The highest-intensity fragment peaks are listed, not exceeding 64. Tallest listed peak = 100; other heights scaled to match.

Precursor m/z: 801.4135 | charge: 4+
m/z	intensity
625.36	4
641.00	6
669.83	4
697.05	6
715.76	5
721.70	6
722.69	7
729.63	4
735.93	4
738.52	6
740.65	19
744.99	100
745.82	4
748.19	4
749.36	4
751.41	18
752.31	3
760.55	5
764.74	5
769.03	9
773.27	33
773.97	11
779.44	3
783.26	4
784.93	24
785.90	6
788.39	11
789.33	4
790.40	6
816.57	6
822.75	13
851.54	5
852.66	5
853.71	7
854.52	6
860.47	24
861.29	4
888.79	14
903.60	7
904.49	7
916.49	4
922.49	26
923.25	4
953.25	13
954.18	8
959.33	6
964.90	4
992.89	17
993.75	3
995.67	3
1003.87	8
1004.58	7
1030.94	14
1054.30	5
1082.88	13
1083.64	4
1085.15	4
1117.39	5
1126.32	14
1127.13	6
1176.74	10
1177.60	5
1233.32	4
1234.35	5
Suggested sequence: INT[Dehydrated]QWLLTSGTTEANAWKSTLVGHDTFTK (0.80)
Labelled peaks:
* 625.36 = b5
* 738.52 = b6
* 751.41 = y21+++ or y13-H2O++
* 784.93 = y22+++
* 788.39 = y7-NH3
* 789.33 = y7-NH3 13C
* 822.75 = y23+++
* 851.54 = b7
* 860.47 = y24+++
* 888.79 = y16++
* 922.49 = y25+++
* 953.25 = y17++
* 992.89 = y27+++
* 1030.94 = y28+++
* 1082.88 = y20++
* 1126.32 = y21++
* 1176.74 = y22++

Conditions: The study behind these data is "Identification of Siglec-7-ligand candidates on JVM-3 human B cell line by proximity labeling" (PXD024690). The sample was sourced from Homo sapiens. Recorded for this sample: strain: JVM-3; material: cells; treatment: Siglec-7-Fc bait; extract: streptavidin pull-down of proximity-biotinylated proteins. enzyme=trypsin. Instrument: LTQ Orbitrap Elite; fragmentation: CID. Low-resolution MS/MS; allow 0.5 m/z on fragment masses.